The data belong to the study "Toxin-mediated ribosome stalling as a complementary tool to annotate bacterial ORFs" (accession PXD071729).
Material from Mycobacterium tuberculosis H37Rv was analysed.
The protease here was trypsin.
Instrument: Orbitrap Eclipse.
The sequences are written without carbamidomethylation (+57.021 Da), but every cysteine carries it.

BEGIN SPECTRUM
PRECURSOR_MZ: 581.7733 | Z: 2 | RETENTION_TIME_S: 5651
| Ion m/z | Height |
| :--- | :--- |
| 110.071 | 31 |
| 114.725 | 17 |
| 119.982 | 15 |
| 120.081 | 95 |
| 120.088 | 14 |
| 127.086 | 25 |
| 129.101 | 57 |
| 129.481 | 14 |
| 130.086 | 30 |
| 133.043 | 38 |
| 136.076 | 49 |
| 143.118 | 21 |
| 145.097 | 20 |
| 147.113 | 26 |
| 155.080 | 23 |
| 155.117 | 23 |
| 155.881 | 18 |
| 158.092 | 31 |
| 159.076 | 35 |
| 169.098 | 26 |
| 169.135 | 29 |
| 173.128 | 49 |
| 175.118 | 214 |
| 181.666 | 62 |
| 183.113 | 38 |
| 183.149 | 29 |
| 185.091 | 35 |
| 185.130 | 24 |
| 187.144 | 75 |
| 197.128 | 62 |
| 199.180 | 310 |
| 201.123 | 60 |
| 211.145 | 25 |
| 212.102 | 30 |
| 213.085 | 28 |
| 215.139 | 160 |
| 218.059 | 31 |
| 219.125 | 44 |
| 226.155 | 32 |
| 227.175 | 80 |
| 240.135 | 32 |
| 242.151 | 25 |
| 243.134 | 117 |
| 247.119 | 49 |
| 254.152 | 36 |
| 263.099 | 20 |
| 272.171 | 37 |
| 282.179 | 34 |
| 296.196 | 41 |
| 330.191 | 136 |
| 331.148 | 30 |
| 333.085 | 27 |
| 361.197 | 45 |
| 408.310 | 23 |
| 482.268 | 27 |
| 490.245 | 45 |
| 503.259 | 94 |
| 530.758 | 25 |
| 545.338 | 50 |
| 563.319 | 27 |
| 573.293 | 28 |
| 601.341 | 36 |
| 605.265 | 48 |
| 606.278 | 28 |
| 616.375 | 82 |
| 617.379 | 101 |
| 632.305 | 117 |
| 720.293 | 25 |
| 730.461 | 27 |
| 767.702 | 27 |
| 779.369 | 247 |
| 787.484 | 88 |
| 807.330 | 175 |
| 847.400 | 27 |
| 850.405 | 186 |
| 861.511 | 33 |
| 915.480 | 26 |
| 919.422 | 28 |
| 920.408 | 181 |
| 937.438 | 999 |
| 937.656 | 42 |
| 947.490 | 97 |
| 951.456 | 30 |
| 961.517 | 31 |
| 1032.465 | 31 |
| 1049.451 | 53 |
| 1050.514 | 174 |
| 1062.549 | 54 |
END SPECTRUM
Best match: LELSDDEWR (confidence 0.99)
Mods: none | Theoretical neutral mass: 1161.5302 Da | Precursor mass error: +1.6 ppm | Explained intensity: 18% | Backbone bonds with an ion: 8 of 8 | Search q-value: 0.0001 | Taxon: Mycobacterium tuberculosis | Order not fixed by the main ion series: none
Ion assignments:
175.118,y1+
361.197,y2+
490.245,y3+
605.265,y4+
720.293,y5+
807.330,y6+
920.408,y7+
1049.451,y8+
243.134,b2+
158.092,y1-NH3+
215.139,a2+
Probable second peptide in the scan: ILSAFEQAER (2+), giving b2+ 227.175, y4+ 503.259, y6+ 779.369, y7+ 850.405, y8+ 937.438, y9+ 1050.514